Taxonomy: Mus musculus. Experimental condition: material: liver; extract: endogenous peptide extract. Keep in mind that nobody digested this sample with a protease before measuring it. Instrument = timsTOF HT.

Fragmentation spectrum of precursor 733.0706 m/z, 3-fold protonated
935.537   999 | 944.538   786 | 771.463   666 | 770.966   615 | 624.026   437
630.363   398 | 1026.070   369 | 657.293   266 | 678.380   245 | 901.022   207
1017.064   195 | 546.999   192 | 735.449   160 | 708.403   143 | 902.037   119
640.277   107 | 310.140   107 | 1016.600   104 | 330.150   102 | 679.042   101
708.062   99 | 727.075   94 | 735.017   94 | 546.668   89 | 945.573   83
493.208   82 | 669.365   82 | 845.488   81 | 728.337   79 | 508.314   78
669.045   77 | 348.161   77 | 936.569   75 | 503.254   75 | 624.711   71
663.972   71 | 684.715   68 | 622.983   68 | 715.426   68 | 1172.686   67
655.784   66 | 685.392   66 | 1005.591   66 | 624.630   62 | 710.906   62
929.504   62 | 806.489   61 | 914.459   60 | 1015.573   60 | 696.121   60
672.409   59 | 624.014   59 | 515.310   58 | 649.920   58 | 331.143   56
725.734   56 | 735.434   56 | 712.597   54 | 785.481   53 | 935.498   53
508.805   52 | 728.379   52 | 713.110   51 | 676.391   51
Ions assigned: 310.140 [y3 +YAG]; 657.293 [y6 +PYS]; 728.337 [y7 +A]; 503.254 [b5]; 845.488 [b8 +KIT]; 735.449 [b15 2+]; 770.966 [b16 2+ +A]; 901.022 [b18 2+ +PY]; 944.538 [b19 2+ +S]; 1026.070 [b20 2+ +Y]; 935.537 [b19-H2O 2+]; 1017.064 [b20-H2O 2+]; 727.075 [prec-H2O 3+]; 771.463 [b16 2+ iso1]
Candidate: AGNIFKITGLGVKGIAPYSYAG (good, 90%)
Modifications: none; Molecular formula: C103H161N25O28; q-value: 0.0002; Protein match: Regucalcin (Rgn, Q64374); Species: Mus musculus; Precursor neutral mass: 2196.190 Da; Order not fixed by the main ion series: A1-F5, K6-T8, G9-I15, P17-Y18, A21-G22